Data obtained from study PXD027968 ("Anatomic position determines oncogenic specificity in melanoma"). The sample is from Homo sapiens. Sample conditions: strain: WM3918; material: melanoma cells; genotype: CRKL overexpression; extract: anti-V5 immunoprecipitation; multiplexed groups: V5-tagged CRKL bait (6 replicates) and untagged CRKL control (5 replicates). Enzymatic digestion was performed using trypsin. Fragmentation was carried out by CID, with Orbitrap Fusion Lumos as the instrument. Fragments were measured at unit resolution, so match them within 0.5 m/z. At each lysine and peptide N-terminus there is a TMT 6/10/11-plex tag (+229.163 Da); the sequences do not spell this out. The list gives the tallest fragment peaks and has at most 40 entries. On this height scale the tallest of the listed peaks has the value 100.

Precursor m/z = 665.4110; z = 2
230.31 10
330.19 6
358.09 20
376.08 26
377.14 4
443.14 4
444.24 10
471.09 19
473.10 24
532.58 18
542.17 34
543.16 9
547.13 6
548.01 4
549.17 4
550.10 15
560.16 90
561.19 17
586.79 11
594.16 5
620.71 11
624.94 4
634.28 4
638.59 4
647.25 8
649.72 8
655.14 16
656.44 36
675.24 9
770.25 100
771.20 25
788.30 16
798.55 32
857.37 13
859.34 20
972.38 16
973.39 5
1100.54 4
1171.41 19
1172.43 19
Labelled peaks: 770.25 [b5], 560.16 [y3], 656.44 [parent-18^2+], 542.17 [b3], 376.08 [y1], 771.20 [b5 iso1], 473.10 [y2], 859.34 [y6], 358.09 [b1], 471.09 [b2], 561.19 [y3 iso1], 655.14 [b4], 972.38 [y7], 788.30 [y5], 857.37 [b6], 675.24 [y4], 330.19 [a1], 973.39 [y7 iso1], 443.14 [a2], 377.14 [y1 iso1]
Leading candidate: QLALDSPK
Match probability: 0.99
PTMs: only the fixed ones; Molecular formula: C54[13C]8H106N12[15N]2O17; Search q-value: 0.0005; From protein: Large ribosomal subunit protein eL18 (RPL18, Q07020); Protein positions: 125-132; Peptide ends: one end was not made by the enzyme; Order not fixed by the main ion series: none